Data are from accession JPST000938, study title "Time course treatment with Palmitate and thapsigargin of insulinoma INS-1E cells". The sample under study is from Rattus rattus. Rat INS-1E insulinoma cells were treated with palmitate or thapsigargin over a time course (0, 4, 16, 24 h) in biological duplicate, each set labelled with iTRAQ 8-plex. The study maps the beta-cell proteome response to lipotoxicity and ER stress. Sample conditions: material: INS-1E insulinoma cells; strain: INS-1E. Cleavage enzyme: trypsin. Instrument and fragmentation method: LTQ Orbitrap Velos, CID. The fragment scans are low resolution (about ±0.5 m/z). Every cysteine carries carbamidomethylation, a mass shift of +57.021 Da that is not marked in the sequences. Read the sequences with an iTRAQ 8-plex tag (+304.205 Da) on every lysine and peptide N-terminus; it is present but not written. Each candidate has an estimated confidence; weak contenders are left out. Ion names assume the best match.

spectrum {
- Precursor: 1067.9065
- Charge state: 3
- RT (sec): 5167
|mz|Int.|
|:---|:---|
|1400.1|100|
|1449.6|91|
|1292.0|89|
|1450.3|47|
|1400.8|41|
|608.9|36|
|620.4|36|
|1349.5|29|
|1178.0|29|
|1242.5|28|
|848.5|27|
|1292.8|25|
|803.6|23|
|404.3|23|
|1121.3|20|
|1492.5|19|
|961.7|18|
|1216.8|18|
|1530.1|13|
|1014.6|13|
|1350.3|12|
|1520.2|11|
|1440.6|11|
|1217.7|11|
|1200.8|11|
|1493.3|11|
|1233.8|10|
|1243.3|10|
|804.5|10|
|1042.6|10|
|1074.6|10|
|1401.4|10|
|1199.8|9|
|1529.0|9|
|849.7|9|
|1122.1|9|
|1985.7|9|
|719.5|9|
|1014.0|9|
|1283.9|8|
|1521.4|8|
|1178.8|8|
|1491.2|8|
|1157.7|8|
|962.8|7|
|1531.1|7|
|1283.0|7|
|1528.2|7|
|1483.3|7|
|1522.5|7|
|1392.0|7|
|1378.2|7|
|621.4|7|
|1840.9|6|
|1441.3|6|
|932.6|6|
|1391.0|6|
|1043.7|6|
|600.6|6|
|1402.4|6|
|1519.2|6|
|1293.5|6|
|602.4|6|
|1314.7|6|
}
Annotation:
mz,ion
803.6,y7
932.6,y8
1216.8,y10
608.9,y10^2
1014.0,y17^2
1121.3,y19^2
1178.0,y20^2
1242.5,y21^2
1292.0,y22^2
1349.5,y23^2
1400.1,y24^2
404.3,b1
620.4,b3
719.5,b4
848.5,b5
961.7,b6
1074.6,b7
1400.8,b22^2
1042.6,y9-H2O
1314.7,y11-NH3
1283.0,y22-H2O^2
1391.0,y24-H2O^2
602.4,b3-H2O
1157.7,b8-H2O
621.4,b3 13C
804.5,y7 13C
849.7,b5 13C
962.8,b6 13C
1217.7,y10 13C
Rank 1: VTDVELITGLSFYQDRQESVSELLR, probability 99%
Cleavages seen: 12 of 24; Protein match: Ectonucleotide pyrophosphatase/phosphodiesterase family member 1 (Enpp1, Q924C3); Neutral mass: 3200.698 Da